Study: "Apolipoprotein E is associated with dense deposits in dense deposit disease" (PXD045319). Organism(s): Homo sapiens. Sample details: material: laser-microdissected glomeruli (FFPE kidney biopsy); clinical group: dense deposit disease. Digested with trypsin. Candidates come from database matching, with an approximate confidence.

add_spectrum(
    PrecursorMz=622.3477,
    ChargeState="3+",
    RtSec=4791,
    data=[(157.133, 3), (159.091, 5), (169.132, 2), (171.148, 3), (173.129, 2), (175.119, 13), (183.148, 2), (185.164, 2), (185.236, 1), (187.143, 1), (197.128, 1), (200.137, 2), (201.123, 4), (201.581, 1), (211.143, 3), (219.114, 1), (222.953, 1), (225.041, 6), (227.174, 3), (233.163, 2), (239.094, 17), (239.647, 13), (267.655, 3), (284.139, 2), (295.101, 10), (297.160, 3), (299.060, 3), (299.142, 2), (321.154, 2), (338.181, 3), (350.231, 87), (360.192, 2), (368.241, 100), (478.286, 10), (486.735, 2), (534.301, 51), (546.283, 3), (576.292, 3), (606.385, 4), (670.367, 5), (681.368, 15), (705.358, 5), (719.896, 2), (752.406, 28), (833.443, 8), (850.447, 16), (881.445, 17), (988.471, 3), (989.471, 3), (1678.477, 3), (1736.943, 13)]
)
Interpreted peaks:
175.119,y1
200.137,b2
239.647,y3²⁺
297.160,y4²⁺
478.286,y3
576.292,y4-NH3
833.443,y14²⁺
850.447,y7
1736.943,y15
Interpretation: KADIVFLLDGSIN(+0.98)FRR (0.50) or none of these (0.50)
Observed mass: 1864.021 Da